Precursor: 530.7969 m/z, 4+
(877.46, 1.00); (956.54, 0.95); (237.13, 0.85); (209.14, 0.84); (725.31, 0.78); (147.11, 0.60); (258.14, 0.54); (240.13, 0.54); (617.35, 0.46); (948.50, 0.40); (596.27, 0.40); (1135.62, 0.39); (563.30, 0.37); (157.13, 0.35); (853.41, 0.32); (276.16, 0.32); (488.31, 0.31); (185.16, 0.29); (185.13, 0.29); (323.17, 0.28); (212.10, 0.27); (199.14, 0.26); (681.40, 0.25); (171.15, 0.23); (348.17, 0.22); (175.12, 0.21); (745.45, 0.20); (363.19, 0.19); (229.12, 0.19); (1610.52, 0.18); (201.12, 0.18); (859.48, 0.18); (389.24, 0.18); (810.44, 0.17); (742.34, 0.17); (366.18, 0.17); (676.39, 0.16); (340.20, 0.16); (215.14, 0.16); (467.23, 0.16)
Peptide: HVETEEKVVLPNKEVIEK
Confidence: 99%
Also possible: n/a
Modified residues: none
Theoretical neutral mass: 2119.1525 Da
Intensity explained: 64%
Backbone bonds with an ion: 14 of 17
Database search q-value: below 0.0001
Observed mass: 2119.158 Da
Identified fragments: y1 (147.11) | int. VV-CO (171.15) | int. VV (199.14) | int. VE-CO (201.12) | a2 (209.14) | int. PN (212.10) | int. VE (229.12) | b2 (237.13) | y2-H2O (258.14) | y2 (276.16) | int. PNK (340.20) | b3-H2O (348.17) | b3 (366.18) | y3 (389.24) | b4 (467.23) | y4 (488.31) | b5 (596.27) | y5 (617.35) | int. PNKEVI (681.40) | b6 (725.31) | y6 (745.45) | b7 (853.41) | y7 (859.48) | y8 (956.54)

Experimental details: Species sampled: Schistosoma mansoni. Recorded for this sample: material: esophageal fragment; time: adult, 45 days after mouse infection. Protease for the digest: trypsin.